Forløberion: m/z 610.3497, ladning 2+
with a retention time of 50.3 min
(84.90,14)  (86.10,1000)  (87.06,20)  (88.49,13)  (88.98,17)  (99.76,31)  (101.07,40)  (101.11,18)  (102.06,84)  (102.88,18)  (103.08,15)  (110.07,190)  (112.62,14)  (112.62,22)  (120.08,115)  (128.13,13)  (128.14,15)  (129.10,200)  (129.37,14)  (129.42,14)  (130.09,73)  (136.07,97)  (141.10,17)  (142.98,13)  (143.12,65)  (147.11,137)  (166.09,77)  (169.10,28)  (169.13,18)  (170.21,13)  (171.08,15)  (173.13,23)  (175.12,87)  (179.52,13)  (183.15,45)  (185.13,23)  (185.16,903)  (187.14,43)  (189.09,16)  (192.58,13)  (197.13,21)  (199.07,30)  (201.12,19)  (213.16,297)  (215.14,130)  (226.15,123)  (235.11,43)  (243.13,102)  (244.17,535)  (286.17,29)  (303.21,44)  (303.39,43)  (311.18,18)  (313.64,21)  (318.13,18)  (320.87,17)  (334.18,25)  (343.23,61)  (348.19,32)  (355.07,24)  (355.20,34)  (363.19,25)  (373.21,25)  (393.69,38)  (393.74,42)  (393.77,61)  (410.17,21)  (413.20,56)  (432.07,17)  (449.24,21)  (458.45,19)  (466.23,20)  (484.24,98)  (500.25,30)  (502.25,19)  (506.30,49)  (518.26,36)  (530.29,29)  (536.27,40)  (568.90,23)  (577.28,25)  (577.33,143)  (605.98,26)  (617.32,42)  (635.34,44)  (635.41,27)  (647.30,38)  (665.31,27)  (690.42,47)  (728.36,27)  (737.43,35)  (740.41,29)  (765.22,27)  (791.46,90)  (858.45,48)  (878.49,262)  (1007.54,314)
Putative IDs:
#1 VLESTLAYVPK, probability 0.99
Modifications: none; Calculated monoisotopic mass: 1218.6860 Da; Share of listed intensity explained: 70%; Bond coverage: 9 of 10; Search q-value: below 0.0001; Precursor neutral mass: 1218.685 Da; Residues whose order the peaks leave open: V1-L2
Peak annotations:
m/z 147.11: y1
m/z 244.17: y2
m/z 343.23: y3
m/z 506.30: y4
m/z 577.33: y5
m/z 690.42: y6
m/z 791.46: y7
m/z 878.49: y8
m/z 1007.54: y9
m/z 213.16: b2
m/z 129.10: y1-H2O
m/z 130.09: y1-NH3
m/z 226.15: y2-H2O
m/z 185.16: a2
m/z 169.13: int. VP-CO
m/z 171.08: int. ST-H2O
m/z 185.13: int. LA
m/z 187.14: int. TL-CO
m/z 189.09: int. ST
m/z 197.13: int. VP
m/z 215.14: int. TL
m/z 235.11: int. AY
m/z 243.13: int. LE
m/z 286.17: int. TLA
m/z 318.13: int. EST
m/z 334.18: int. AYV
m/z 348.19: int. LAY
m/z 373.21: int. STLA
m/z 449.24: int. TLAY
m/z 86.10: Imm-L/I
m/z 101.11: Imm-K
m/z 102.06: Imm-E
m/z 136.07: Imm-Y

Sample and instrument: Sample source (organism): Schistosoma mansoni. Dissected worm fragments were sonicated, denatured with RapiGest, reduced, alkylated and trypsin-digested; 700 ng of peptides per run were separated over a 90 min gradient on a Q Exactive HF in positive mode with Top16 DDA. Enzyme used for proteolysis: trypsin. Run on Q Exactive HF.